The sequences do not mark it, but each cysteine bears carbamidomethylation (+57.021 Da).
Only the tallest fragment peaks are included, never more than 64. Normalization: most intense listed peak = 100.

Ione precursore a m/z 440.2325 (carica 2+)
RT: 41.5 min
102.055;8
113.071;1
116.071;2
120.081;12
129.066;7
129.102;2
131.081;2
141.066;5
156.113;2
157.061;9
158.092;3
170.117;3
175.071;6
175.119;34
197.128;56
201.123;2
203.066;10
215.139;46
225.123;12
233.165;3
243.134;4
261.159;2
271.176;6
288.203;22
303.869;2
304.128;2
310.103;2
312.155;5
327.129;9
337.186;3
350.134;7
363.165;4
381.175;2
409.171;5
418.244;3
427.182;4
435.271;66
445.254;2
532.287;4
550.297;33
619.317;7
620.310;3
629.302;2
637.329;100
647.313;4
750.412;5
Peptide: ELSDFLR
Est. probability: 95%
Elemental formula: C39H62N10O13
Monoisotopic mass: 878.4498 Da
Error: +0.8 ppm
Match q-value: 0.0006
Ions assigned: 102.06 (a1); 120.08 (imm F); 158.09 (y1-NH3); 175.07 (int. SD-CO); 175.12 (y1); 201.12 (int. LS); 203.07 (int. SD); 215.14 (a2); 225.12 (b2-H2O); 233.17 (int. FL-CO); 243.13 (b2); 261.16 (int. FL); 271.18 (y2-NH3); 288.20 (y2); 312.16 (b3-H2O); 350.13 (int. SDF); 418.24 (y3-NH3); 427.18 (b4-H2O); 435.27 (y3); 532.29 (y4-H2O); 550.30 (y4); 619.32 (y5-H2O); 637.33 (y5); 750.41 (y6)

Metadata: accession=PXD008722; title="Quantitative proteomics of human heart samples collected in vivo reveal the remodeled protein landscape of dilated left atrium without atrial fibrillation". Species of origin: Homo sapiens. Recorded for this sample: material: right atrium biopsy; clinical group: mitral valve regurgitation; fraction: 11. enzyme=trypsin. Tandem mass spectra were obtained on Q Exactive by means of HCD fragmentation.